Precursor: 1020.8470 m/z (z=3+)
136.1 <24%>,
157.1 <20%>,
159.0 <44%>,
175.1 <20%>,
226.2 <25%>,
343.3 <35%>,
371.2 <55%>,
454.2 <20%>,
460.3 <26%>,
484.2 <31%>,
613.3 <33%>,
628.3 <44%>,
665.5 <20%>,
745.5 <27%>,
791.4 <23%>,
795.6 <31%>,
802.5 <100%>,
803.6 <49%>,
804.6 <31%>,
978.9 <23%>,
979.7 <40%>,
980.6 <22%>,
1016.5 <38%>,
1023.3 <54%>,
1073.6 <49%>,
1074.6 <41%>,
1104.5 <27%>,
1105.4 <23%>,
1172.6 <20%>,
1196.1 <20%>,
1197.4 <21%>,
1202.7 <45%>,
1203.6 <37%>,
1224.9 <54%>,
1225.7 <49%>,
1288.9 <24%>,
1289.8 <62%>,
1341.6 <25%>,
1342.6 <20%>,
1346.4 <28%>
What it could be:
- SPWLEGSEMSPQVETSIEGTIPFSKPVK (0.90)
Modified residues: none; Calculated mass: 3059.5162 Da; Bond coverage: 11 of 27; Taxon: Mus musculus; Precursor neutral mass: 3059.519 Da; Order taken from the database: S1-W3, S7-S10, P11-Q12, V13-I17, T20-I21, P22-K25, P26-K28
Peak assignments: 802.5 (y_7); 371.2 (b_3); 1023.3 (b_19 2+); 1224.9 (y_23 2+); 1073.6 (y_10); 803.6 (y_7 isotope); 1202.7 (y_11); 159.0 (imm. W); 1074.6 (y_10 isotope); 1016.5 (y_9); 1203.6 (y_11 isotope); 343.3 (y_3); 613.3 (b_5); 484.2 (b_4); 1104.5 (b_10); 1105.4 (b_10 isotope); 978.9 (y_18 2+); 1196.1 (y_22 2+); 665.5 (b_12 2+); 454.2 (y_4-NH3); 157.1 (a_2)

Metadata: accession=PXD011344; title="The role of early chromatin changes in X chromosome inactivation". Sample from Mus musculus. Sample conditions: strain: TX1072 female embryonic stem cell line or derived clone; material: embryonic stem cell nuclear extract; extract: anti-FLAG immunoprecipitation, on-bead digest. Proteins were subjected to digestion with trypsin. Setup: Orbitrap Fusion, HCD. The fragment scans are low resolution (about ±0.5 m/z).